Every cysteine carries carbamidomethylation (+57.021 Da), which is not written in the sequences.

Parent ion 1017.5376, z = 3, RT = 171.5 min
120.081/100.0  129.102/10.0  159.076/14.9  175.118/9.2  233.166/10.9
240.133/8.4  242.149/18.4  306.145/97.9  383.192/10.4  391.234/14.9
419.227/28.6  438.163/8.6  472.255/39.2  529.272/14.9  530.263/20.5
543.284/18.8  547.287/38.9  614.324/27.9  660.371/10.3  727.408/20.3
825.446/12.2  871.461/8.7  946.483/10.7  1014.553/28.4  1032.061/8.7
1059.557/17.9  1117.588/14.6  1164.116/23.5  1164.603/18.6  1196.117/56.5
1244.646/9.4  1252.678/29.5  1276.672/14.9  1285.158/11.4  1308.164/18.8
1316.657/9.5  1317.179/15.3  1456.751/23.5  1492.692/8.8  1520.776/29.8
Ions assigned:
| m/z | ion |
|---|---|
| 175.118 | y1 |
| 472.255 | y4 |
| 543.284 | y5 |
| 614.324 | y6 |
| 727.408 | y7 |
| 1014.553 | y10 |
| 1276.672 | y12 |
| 1520.776 | y14 |
| 1059.557 | y20²⁺ |
| 1196.117 | y23²⁺ |
| 159.076 | b2 |
| 306.145 | b3 |
| 419.227 | b4 |
| 547.287 | b5 |
| 660.371 | b6 |
| 1164.116 | y23-CH4SO²⁺ |
| 1308.164 | y25-NH3²⁺ |
| 529.272 | b5-H2O |
| 530.263 | b5-NH3 |
| 391.234 | a4 |
| 240.133 | int AAP |
| 242.149 | int IQ |
| 120.081 | Imm-F |
Call: TGFIQIGTDGGLLEKPM[Oxidation]YVSSLIAAPAER, high, 99%
PTMs: oxidation on M17 | Calculated mass: 3049.5794 Da | Precursor error: +3.8 ppm | Intensity explained: 75% | Cleavages seen: 14 of 28 | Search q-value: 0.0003 | From protein: Plastocyanin-like domain-containing protein (LOC112273318, A0A2K1IW34) | Protein's organism: Physcomitrium patens

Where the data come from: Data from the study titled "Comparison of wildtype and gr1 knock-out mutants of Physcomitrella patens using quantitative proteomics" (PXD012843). The sample was obtained from Physcomitrium patens. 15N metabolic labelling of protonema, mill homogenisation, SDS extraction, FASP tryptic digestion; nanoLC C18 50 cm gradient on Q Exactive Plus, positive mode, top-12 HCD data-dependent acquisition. Recorded for this sample: material: protonema; treatment: high light; time: 1 h; mixed genotypes: wild type background (plastid roGFP2 sensor line) and gr1 knockout. The digestion used trypsin. Fragmentation type: HCD.